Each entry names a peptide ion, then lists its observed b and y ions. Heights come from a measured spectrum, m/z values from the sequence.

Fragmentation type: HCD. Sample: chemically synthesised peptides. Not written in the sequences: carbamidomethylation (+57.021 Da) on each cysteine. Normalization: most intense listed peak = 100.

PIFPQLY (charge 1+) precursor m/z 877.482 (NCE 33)
m/z 520.277, Int. 100 <y4>
m/z 211.144, Int. 46 <b2>
m/z 667.345, Int. 31 <y5>
m/z 358.213, Int. 25 <b3>
m/z 583.324, Int. 18 <b5>
m/z 696.408, Int. 14 <b6>
m/z 182.081, Int. 10 <y1>
m/z 423.224, Int. 7 <y3>
m/z 455.265, Int. 7 <b4>
m/z 295.165, Int. 5 <y2>

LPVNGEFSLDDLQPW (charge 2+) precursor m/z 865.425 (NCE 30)
m/z 302.150, Int. 100 <y2>
m/z 205.097, Int. 12 <y1>
m/z 1187.558, Int. 7 <b11>
m/z 610.320, Int. 3 <b6>
m/z 844.420, Int. 3 <b8>
m/z 1428.701, Int. 3 <b13>
m/z 757.388, Int. 2 <b7>
m/z 1300.642, Int. 2 <b12>
m/z 1072.531, Int. 1 <b10>

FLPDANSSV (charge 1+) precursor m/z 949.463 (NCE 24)
m/z 689.310, Int. 100 <y7>
m/z 745.352, Int. 9 <b7>
m/z 832.384, Int. 7 <b8>
m/z 544.277, Int. 6 <b5>
m/z 658.320, Int. 6 <b6>
m/z 261.160, Int. 2 <b2>
m/z 802.394, Int. 2 <y8>
m/z 477.230, Int. 1 <y5>

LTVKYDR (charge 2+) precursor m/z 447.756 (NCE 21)
m/z 391.214, Int. 100 <y6^2+>
m/z 340.690, Int. 78 <y5^2+>
m/z 680.373, Int. 52 <y5>
m/z 581.304, Int. 50 <y4>
m/z 453.209, Int. 49 <y3>
m/z 215.139, Int. 42 <b2>
m/z 175.119, Int. 30 <y1>
m/z 720.393, Int. 12 <b6>
m/z 781.420, Int. 10 <y6>
m/z 291.156, Int. 8 <y4^2+>
m/z 290.146, Int. 5 <y2>
m/z 442.302, Int. 3 <b4>
m/z 314.207, Int. 1 <b3>